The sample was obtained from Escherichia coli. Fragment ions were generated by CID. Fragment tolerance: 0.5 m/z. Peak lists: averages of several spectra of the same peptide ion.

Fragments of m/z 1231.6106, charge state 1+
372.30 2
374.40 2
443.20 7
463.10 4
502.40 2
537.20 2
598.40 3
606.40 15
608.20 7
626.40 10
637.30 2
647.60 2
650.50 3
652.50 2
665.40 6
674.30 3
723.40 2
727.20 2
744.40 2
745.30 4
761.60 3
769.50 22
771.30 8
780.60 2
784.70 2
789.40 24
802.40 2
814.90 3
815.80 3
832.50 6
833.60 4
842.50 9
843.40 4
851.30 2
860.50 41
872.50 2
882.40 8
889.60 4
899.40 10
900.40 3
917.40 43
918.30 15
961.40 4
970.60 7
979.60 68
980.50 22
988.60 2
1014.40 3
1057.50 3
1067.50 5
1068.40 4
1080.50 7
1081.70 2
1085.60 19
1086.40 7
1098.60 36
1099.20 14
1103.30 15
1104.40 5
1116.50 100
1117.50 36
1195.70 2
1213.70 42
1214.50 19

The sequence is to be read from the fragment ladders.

At charge 1+, a precursor m/z of 1231.6106 gives a neutral mass of 1230.603 Da.

Start at 19.018 (water plus a proton) and follow the y series from the C-terminus:
y 606.40: +587.38 = a gap (residues unknown)
y 769.50: +163.10 = Y
y 979.60: +210.10 = maybe L/I + P; order not shown
y 1116.50: +136.90 = H
Interval from the last y ion to the full peptide (MH+): 115.11 = D

b-ion series, N-terminus onward, starting at 1.007 (a proton):
b 626.40: +625.39 = a gap (residues unknown)
b 789.40: +163.00 = Y
b 860.50: +71.10 = A
b 917.40: +56.90 = G
b 1085.60: +168.20 = maybe A + P; order not shown
MH+ less water exceeds the last b ion by 128.00, corresponding to K/Q

From these steps alone: DH[gap 210.10]YYAG[gap 168.20](K/Q).

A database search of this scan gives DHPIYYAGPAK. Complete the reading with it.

210.10 = PI (calculated 210.137)
168.20 = PA (calculated 168.090)
Its calculated mass is 1230.603 Da, and the precursor gives 1230.603.

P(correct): 0.99
Identified fragments:
y6 606.40
b5 626.40
y7 769.50
b6 789.40
b7-H2O 842.50
b7-H2O+i 843.40
b7 860.50
b8-H2O 899.40
b8-H2O+i 900.40
b8 917.40
b8+i 918.30
y9 979.60
y9+i 980.50
b10 1085.60
b10+i 1086.40
y10-H2O 1098.60
y10 1116.50
y10+i 1117.50
prec-H2O 1213.70